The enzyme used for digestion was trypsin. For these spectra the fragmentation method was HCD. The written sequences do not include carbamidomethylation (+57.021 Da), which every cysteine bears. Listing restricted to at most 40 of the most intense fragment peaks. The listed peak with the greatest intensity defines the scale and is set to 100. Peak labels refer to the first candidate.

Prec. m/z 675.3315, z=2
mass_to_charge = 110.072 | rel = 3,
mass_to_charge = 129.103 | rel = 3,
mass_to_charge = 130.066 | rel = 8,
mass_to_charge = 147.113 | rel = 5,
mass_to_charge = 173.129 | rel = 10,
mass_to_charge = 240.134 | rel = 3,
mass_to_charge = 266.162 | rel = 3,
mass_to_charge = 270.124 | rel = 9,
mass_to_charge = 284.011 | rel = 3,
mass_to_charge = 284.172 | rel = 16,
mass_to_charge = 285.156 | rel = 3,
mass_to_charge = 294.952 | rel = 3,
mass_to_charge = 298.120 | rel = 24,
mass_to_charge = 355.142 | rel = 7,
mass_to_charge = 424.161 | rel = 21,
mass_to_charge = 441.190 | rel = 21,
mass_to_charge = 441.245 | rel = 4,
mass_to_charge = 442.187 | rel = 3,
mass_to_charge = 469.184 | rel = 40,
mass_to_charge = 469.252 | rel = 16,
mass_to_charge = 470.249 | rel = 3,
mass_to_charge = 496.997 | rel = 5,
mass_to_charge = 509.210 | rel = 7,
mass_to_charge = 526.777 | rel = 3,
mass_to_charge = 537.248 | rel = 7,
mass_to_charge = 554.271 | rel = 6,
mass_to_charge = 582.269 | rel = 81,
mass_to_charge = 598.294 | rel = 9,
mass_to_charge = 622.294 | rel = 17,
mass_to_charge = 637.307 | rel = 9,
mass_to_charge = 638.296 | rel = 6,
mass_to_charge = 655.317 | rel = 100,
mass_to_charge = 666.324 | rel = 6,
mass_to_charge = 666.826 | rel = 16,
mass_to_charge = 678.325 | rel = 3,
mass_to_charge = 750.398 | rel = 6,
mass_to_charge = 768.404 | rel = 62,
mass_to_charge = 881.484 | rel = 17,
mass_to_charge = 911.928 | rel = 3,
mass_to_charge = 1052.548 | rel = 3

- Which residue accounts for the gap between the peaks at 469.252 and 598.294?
  The difference is 129.042, which corresponds to glutamate (E), residue mass 129.043.

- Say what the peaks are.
  y6+ 655.317
b5+ 582.269
y7+ 768.404
b4+ 469.184
b2+ 298.120
a4+ 441.190
y8+ 881.484
parent-NH3++ 666.826
y2+ 284.172
y4+ 469.252
y5+ 598.294
y6-H2O+ 637.307
a2+ 270.124
b3+ 355.142
y7-H2O+ 750.398
a5+ 554.271
y6-NH3+ 638.296
parent-H2O++ 666.324
y1+ 147.113
y8++ 441.245
y1-H2O+ 129.103
GNL internal 285.156
y2-H2O+ 266.162
b6-NH3+ 678.325
y10++ 526.777
imm H 110.072
y10+ 1052.548

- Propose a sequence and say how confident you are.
  [Gln->pyro-Glu]-QWGNLLGEGQHK - 99%

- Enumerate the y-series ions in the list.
  y1, y2, y4, y5, y6, y7, y8 and y10.

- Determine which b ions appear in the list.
  b2, b3, b4 and b5.

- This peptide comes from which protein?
  Zinc finger and SCAN domain-containing protein 9 (ZSCAN9, O15535), residues 244 to 255.

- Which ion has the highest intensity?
  Identity of m/z 655.317: y6+ - the last 6 residues (GEGQHK), charge 1+.